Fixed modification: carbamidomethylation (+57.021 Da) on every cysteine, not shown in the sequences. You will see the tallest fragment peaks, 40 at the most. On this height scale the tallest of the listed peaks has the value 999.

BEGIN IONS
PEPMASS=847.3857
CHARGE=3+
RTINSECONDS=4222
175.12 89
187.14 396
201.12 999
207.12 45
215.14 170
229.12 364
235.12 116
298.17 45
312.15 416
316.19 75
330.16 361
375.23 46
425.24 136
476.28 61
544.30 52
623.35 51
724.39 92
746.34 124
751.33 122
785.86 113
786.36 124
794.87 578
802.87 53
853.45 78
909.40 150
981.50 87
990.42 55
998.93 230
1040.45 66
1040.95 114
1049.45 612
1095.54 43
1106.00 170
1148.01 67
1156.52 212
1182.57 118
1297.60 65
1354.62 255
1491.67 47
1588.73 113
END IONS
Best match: none found
Neutral mass: 2539.135 Da

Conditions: Species of origin: Nitrososphaera viennensis EN76. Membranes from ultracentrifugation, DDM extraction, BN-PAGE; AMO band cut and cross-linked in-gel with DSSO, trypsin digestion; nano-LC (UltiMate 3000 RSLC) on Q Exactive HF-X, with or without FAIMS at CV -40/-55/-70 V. The sample: strain: EN76; material: membrane protein complex (ammonia monooxygenase band); treatment: DSSO cross-linking; medium: freshwater medium with ammonium chloride and pyruvate, continuous culture; extract: DDM membrane extract, BN-PAGE band 7. enzyme=trypsin. Precursors were fragmented using HCD.